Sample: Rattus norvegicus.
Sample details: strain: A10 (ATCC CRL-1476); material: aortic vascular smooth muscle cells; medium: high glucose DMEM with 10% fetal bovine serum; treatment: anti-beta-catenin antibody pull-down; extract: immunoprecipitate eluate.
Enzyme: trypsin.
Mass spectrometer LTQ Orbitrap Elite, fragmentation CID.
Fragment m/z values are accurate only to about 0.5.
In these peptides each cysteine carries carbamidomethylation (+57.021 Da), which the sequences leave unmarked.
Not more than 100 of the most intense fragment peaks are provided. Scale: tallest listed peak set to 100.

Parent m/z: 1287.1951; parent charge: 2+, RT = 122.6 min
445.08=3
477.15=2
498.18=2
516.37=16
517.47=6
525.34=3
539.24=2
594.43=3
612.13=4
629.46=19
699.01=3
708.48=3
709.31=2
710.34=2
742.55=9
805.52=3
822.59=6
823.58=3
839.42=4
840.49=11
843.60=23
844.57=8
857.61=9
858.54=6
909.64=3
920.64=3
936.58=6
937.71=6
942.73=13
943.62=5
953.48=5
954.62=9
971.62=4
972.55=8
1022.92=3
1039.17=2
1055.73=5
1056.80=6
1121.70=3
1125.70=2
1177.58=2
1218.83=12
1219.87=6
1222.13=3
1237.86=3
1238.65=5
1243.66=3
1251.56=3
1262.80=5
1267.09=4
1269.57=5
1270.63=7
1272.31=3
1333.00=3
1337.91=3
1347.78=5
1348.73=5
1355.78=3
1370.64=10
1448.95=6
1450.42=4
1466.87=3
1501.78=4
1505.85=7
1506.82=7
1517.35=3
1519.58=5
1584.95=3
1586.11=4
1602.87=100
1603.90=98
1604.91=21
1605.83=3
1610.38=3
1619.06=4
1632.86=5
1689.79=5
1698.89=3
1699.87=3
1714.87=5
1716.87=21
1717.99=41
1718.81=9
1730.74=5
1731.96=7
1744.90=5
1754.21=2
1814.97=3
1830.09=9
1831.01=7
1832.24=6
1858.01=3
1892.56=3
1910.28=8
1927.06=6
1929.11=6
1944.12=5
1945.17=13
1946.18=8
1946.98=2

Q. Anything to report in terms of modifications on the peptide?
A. No, none to report.

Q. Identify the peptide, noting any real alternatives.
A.
1) NSITLTNLNPGTEYIVTIIAVNGR, secure

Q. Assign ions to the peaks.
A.
516.37	y5
517.47	y5 M+1
629.46	y6
742.55	y7
840.49	b8-17
843.60	y8
844.57	y8 M+1
857.61	b8
858.54	b8 M+1
942.73	y9
954.62	b9-17
971.62	b9
972.55	y18^2
1055.73	y10
1125.70	b11
1218.83	y11
1219.87	y11 M+1
1347.78	y12
1355.78	b13
1448.95	y13
1501.78	b14-17
1505.85	y14
1506.82	y14 M+1
1584.95	y15-18
1602.87	y15
1603.90	y15 M+1
1716.87	y16
1814.97	b17-17
1830.09	y17
1831.01	y17 M+1
1944.12	y18
1945.17	b18
1946.18	b18 M+1

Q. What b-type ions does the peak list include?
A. b8, b9, b11, b13 and b18.